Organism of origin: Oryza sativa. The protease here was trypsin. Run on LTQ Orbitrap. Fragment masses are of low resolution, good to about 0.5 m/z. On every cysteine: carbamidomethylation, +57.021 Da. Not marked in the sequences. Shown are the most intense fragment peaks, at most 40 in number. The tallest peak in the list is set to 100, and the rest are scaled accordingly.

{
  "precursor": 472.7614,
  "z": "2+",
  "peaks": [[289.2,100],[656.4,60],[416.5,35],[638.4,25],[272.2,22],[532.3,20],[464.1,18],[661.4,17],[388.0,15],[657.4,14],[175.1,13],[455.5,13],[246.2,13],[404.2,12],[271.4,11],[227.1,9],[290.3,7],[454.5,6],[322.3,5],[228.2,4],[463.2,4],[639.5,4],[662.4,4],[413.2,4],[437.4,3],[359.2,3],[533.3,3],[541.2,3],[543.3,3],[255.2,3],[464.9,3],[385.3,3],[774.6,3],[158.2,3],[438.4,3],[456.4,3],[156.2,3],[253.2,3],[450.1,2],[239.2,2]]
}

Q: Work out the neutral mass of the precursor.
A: Multiplying (m/z − 1.00728) by 2 gives a neutral mass of 943.508 Da.

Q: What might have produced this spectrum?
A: {"LGLEKDNR": 0.99}

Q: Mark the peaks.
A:
175.1  y_1
271.4  b_5 2+
272.2  y_2-NH3
289.2  y_2
385.3  a_4
388.0  y_6 2+
404.2  y_3
413.2  b_4
416.5  y_7 2+
464.1  p-H2O 2+
532.3  y_4
533.3  y_4 isotope
638.4  b_6-H2O
656.4  b_6
657.4  b_6 isotope
661.4  y_5
662.4  y_5 isotope

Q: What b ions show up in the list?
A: b4, b5 and b6.